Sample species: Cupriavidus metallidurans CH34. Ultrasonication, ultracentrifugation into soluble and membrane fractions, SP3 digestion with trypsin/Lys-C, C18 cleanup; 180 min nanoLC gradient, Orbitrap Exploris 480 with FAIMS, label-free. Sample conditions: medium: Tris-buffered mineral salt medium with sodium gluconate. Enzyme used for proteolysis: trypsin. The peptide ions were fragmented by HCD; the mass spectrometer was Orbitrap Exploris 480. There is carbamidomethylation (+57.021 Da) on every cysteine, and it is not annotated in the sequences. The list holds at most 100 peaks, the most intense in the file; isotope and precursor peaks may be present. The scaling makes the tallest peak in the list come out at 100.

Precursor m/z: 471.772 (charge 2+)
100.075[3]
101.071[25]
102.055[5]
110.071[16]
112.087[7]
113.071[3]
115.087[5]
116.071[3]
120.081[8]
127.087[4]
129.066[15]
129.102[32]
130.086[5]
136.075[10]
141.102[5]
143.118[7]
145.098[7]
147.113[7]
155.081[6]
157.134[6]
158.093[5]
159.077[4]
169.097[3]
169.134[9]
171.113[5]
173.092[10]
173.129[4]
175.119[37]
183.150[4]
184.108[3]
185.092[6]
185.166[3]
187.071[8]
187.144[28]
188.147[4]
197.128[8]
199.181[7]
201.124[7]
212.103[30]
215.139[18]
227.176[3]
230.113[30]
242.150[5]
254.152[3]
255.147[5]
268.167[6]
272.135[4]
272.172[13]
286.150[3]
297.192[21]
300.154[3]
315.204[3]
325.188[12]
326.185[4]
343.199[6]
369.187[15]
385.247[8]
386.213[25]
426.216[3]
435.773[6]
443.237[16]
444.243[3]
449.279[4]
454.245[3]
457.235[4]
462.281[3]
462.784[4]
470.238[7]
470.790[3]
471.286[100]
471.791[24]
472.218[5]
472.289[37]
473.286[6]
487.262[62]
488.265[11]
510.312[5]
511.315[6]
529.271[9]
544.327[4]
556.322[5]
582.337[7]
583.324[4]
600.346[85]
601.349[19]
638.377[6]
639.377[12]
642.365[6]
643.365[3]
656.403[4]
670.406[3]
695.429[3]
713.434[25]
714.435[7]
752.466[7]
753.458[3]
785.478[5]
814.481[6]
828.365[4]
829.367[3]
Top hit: GATLITPNR
Reliability: 99%
Modified residues: none
Chemical formula: C40H71N13O13
Monoisotopic mass: 941.5294 Da
Share of listed intensity explained: 49%
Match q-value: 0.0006
Measured neutral mass: 941.529 Da
Ion assignments:
600.346 → y5
487.262 → y4
175.119 → y1
230.113 → b3
212.103 → b3-H2O
187.144 → internal-TL-CO
101.071 → a2
386.213 → y3
713.434 → y6
601.349 → y5 isotope
215.139 → internal-TL
129.066 → b2
369.187 → y3-NH3
325.188 → b4-H2O
488.265 → y4 isotope
173.092 → internal-AT
197.128 → internal-TL-H2O
582.337 → y5-H2O
112.087 → imm(R-NH3)
199.181 → internal-LI-CO
145.098 → internal-AT-CO
714.435 → y6 isotope
343.199 → b4
155.081 → internal-AT-H2O
814.481 → y7
158.093 → y1-NH3
188.147 → internal-TL-CO isotope
272.135 → y2-NH3
583.324 → y5-NH3
315.204 → a4
227.176 → internal-LI